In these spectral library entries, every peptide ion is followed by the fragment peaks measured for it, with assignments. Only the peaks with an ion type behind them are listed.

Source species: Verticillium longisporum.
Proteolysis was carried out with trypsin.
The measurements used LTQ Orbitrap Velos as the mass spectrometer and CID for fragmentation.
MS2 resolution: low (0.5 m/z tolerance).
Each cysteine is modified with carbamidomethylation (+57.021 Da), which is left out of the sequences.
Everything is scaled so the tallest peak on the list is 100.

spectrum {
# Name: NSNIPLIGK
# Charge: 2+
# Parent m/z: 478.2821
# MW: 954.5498
187.24; 3 [y2-NH3]
201.98; 17 [b2]
204.13; 14 [y2]
316.17; 6 [b3]
317.30; 4 [y3]
429.26; 31 [b4]
469.47; 100 [precursor-H2O^2]
527.56; 44 [y5]
639.31; 4 [b6]
640.50; 13 [y6]
735.48; 10 [b7-NH3]
752.43; 8 [b7]
754.56; 18 [y7]
}
P(correct): 0.99

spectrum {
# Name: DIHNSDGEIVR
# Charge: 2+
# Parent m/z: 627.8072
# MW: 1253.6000
348.27; 11 [b3-H2O]
366.23; 16 [b3]
387.49; 5 [y3]
480.36; 6 [b4]
513.90; 100 [y9^2]
561.61; 17 [y10-H2O^2]
567.40; 5 [b5]
570.35; 59 [y10^2]
573.45; 20 [y5]
619.20; 63 [precursor-H2O^2]
682.46; 8 [b6]
688.44; 8 [y6]
775.48; 28 [y7]
868.36; 5 [b8]
871.58; 6 [y8-H2O]
889.45; 69 [y8]
890.60; 3 [y8 M+1]
981.43; 3 [b9]
1026.55; 7 [y9]
1080.63; 5 [b10]
}
P(correct): 0.99

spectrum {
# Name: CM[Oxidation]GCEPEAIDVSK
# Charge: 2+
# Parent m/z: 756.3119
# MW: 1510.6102
234.28; 6 [y2]
308.12; 8 [b2]
333.36; 5 [y3]
365.03; 13 [b3]
431.19; 3 [y4-NH3]
448.34; 42 [y4]
525.07; 9 [b4]
561.41; 16 [y5]
632.34; 8 [y6]
654.23; 32 [b5]
676.56; 5 [y12^2]
747.42; 57 [precursor-H2O^2]
858.42; 100 [y8]
859.42; 6 [y8 M+1]
880.50; 10 [b7]
951.36; 13 [b8]
987.50; 20 [y9]
1046.27; 5 [b9-H2O]
1064.42; 38 [b9]
1147.48; 13 [y10]
1179.36; 13 [b10]
1204.59; 47 [y11]
1278.34; 14 [b11]
1365.46; 4 [b12]
}
P(correct): 0.99

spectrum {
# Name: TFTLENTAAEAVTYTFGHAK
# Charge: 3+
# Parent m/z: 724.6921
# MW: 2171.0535
249.17; 5 [b2]
445.16; 2 [b4-H2O]
636.21; 36 [y18-H2O^3]
683.60; 2 [y13^2]
706.48; 2 [b6]
790.81; 8 [y15^2]
823.42; 4 [y7]
855.65; 27 [y16^2]
912.19; 23 [y17^2]
924.61; 2 [y8]
925.70; 2 [y8 M+1]
962.72; 100 [y18^2]
1013.66; 3 [b19^2]
}
P(correct): 0.99

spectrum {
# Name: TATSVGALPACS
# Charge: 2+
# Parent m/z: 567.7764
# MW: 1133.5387
266.16; 2 [y2]
434.26; 89 [y4]
442.35; 3 [b5-H2O]
460.13; 7 [b5]
547.30; 36 [y5]
588.33; 25 [b7]
675.26; 11 [y7]
683.37; 16 [b8-H2O]
701.31; 100 [b8]
869.36; 7 [b10]
1029.48; 2 [b11]
}
P(correct): 0.99